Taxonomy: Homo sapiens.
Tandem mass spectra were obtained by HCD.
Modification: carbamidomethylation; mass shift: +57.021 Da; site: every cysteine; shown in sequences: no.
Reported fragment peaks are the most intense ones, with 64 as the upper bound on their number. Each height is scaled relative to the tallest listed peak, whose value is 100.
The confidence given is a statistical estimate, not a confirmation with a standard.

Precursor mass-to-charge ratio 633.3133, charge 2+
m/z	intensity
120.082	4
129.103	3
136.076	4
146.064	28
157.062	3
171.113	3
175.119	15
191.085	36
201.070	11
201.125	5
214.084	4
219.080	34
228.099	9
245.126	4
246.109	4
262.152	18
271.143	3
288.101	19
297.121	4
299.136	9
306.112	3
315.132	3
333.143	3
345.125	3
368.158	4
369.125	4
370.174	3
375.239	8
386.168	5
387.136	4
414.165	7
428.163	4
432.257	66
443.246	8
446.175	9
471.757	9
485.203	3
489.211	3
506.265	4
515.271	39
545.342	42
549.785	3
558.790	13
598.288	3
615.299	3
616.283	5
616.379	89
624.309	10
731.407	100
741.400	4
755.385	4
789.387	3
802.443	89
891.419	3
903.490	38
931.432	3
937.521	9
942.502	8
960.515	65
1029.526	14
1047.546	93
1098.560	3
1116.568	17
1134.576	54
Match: MSSGTADALGLSR (confidence 99%)
Elemental formula: C50H88N16O20S
Monoisotopic mass: 1264.6082 Da
From protein: PRKCA-binding protein (PICK1, Q9NRD5)
Species: Homo sapiens
Fragment assignments:
171.11  int. LG
175.12  y1
191.09  a2
201.07  b2-18
201.13  int. LS
219.08  b2
228.10  int. SGT-18
245.13  y2-17
246.11  int. SGT
262.15  y2
288.10  b3-18
306.11  b3
333.14  int. SSGT
345.13  b4-18
375.24  y3
432.26  y4
443.25  y9-18^2
446.18  b5-18
471.76  y10-18^2
515.27  y11-18^2
545.34  y5
558.79  y12-18^2
616.38  y6
624.31  precursor-18^2
731.41  y7
802.44  y8
903.49  y9
942.50  y10-18
960.52  y10
1029.53  y11-18
1047.55  y11
1116.57  y12-18
1134.58  y12